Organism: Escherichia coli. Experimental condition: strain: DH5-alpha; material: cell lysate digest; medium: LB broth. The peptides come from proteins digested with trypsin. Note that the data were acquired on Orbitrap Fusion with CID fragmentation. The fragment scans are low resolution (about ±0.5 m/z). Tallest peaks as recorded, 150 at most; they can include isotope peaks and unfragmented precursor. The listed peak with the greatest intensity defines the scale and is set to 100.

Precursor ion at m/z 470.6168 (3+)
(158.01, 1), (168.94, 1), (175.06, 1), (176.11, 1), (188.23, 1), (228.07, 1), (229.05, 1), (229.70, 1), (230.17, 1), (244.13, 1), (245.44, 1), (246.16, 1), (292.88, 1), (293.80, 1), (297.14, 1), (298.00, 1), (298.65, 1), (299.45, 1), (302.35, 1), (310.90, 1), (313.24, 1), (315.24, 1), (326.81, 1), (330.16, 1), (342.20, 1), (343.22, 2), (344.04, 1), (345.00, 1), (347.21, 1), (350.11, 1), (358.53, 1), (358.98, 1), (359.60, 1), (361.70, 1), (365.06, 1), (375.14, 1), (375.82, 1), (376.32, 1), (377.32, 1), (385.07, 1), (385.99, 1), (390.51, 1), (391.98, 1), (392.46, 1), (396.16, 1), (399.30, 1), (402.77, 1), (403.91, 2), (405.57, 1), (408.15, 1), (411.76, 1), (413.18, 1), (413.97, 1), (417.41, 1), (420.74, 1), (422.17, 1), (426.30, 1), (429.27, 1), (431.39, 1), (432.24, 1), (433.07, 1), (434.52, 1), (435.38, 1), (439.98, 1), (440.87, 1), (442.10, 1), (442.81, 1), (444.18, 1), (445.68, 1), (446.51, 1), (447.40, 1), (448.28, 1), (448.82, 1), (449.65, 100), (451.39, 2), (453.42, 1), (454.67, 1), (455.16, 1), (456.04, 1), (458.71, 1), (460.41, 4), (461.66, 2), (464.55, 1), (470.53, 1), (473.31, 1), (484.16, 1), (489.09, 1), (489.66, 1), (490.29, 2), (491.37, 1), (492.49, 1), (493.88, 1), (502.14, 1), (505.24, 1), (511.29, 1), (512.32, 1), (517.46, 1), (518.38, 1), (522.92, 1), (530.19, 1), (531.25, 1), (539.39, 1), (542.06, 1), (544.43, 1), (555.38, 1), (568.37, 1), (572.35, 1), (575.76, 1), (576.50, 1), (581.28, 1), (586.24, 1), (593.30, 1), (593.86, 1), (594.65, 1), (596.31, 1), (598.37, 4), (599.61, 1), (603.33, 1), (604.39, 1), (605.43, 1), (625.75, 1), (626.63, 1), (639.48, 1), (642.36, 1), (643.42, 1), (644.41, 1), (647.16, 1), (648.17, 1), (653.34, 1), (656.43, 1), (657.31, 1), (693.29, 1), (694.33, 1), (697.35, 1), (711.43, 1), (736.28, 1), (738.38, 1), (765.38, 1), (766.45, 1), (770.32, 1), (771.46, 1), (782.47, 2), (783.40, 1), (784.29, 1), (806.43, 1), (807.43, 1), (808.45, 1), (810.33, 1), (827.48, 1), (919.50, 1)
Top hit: (+229.16)-LFLGVC(+57.02)DK(+229.16)
Probability: 0.65
Close rivals: other (0.35)
Observed mass: 1408.829 Da
Ions assigned: 460.41 b6++, 490.29 b2+, 491.37 b2+ iso1